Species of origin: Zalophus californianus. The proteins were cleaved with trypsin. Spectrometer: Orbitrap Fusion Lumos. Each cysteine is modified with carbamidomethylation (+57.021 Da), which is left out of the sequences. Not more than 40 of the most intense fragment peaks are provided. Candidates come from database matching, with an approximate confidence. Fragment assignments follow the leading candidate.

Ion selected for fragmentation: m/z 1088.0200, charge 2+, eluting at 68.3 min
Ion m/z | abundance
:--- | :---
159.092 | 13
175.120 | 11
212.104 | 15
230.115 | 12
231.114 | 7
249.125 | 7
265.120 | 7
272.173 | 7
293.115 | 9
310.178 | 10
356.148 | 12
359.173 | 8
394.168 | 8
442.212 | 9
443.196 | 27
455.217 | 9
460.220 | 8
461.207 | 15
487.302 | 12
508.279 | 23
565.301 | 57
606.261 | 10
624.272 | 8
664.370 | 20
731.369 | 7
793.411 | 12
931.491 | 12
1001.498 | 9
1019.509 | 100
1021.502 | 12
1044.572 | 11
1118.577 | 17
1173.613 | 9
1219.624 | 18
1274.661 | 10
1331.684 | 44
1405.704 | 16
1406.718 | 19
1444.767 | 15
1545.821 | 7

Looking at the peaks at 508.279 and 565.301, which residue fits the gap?
The difference is 57.022, which corresponds to glycine (G), residue mass 57.021.

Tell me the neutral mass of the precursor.
The calculation (m/z − 1.00728) × 2 returns 2174.025 Da.

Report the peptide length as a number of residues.
18 residues in total.

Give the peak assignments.
y2 +YK	310.178
y4 +PT	508.279
y5 +G	565.301
y6 +V	664.370
y7 +E	793.411
y9 +PE	1019.509
y10 +V	1118.577
y11 +T	1219.624
y12 +W	1405.704
b2 +QT	230.115
y9-H2O	1001.498
b2-H2O	212.104
b3-H2O	359.173
b4-H2O	460.220
b4-NH3	461.207
b5-NH3	624.272
internal TF-H2O	231.114
internal TF	249.125
internal TY	265.120
internal YE	293.115
internal PEE	356.148
internal VPEE	455.217
W immonium	159.092
y12 isotope	1406.718

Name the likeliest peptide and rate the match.
QTFTYEWTVPEEVGPTYK
Match probability: 99%
Apparently also in the isolation window: WNTDNTLGTEITVEDQLAR, charge 2, m/z 1088.53; its peaks: y1 175.120, y4 487.302, y6 731.369, y8 931.491, y9 1044.572, y10 1173.613, y11 1274.661, y12 1331.684, y13 1444.767, y14 1545.821